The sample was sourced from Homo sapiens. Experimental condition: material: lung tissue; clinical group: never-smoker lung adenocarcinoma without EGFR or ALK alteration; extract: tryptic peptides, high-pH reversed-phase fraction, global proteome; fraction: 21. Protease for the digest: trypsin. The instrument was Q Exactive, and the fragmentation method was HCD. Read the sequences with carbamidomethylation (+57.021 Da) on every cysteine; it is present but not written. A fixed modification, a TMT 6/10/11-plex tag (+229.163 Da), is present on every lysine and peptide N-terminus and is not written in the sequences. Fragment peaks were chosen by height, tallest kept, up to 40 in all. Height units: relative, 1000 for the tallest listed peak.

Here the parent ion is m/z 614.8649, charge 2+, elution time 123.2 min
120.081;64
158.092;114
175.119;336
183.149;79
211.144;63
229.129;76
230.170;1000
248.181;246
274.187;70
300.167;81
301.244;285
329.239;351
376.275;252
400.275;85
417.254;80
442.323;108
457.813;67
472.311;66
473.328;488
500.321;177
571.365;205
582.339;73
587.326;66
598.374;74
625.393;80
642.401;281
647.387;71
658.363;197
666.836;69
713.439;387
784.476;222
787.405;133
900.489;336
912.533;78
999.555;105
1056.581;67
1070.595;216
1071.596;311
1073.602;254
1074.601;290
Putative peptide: VLEAAAQAAR (high)
Formula: C50[13C]4H94N15[15N]O16
Precursor error: +1.2 ppm
Explained intensity: 56%
From protein: Exosome complex component RRP41 (EXOSC4, Q9NPD3)
Location: 213-222
Species: Homo sapiens
Observed mass: 1227.715 Da
Order not shown by the fragments: none
Marked peaks:
y1 175.119
y6 587.326
y7 658.363
y8 787.405
y9 900.489
b1 329.239
b2 442.323
b3 571.365
b4 642.401
b5 713.439
b6 784.476
b7 912.533
y1-NH3 158.092
y2-NH3 229.129
y3-NH3 300.167
a1 301.244
cleaved tag 230.170